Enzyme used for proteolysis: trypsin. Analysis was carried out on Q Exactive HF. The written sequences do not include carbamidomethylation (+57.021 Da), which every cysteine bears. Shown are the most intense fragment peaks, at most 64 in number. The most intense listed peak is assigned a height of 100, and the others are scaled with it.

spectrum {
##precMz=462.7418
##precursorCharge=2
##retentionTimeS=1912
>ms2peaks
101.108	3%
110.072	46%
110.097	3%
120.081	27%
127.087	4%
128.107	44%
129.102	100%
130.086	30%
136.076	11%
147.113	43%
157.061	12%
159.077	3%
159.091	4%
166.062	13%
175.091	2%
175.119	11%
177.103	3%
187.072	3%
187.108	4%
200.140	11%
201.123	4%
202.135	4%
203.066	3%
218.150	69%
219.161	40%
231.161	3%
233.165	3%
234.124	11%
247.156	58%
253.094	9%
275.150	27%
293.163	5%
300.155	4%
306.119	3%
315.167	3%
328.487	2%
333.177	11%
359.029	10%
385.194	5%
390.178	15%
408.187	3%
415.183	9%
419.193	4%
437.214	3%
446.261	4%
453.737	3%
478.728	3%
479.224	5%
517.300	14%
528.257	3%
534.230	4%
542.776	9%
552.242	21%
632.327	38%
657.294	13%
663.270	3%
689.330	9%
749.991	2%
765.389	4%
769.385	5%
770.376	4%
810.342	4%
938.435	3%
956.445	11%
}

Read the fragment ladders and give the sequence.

The 2+ precursor at m/z 462.7418 corresponds to a neutral mass of 923.469 Da.

Reading the y ions from the C-terminus, with water plus a proton (19.018) as the start:
y1 147.113: +128.095 = K
y2 218.150: +71.037 = A
y3 333.177: +115.027 = D
y4 446.261: +113.084 = L/I
y5 517.300: +71.039 = A
y6 632.327: +115.027 = D
y7 769.385: +137.058 = H
Last y ion to whole peptide (MH+): 155.09 = L/I with the terminal +42.01

Take a proton (1.007) as the start and read the b series from the N-terminus:
b ion 293.163: +292.156 = an unassigned stretch
b ion 408.187: +115.024 = D
b ion 479.224: +71.037 = A

The sequence assigned to this spectrum is (+42.01)-LHDALDAK, and its computed mass is 923.471 Da. The mass differences alone cannot distinguish L from I.

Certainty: 0.90
Fragment ions:
immonium K	101.108
immonium H	110.072
a1	128.107
y1-H2O	129.102
y1-NH3	130.086
y1	147.113
DA-CO internal	159.077
DA internal	187.072
y2-H2O	200.140
y2-NH3	201.123
y2	218.150
HD internal	253.094
b2-H2O	275.150
b2	293.163
DAL internal	300.155
y3-H2O	315.167
y3	333.177
y7²⁺	385.194
b3-H2O	390.178
b3	408.187
DALD internal	415.183
HDAL internal	437.214
y4	446.261
p-H2O²⁺	453.737
b4	479.224
y5	517.300
y6	632.327
b6-H2O	689.330
y7	769.385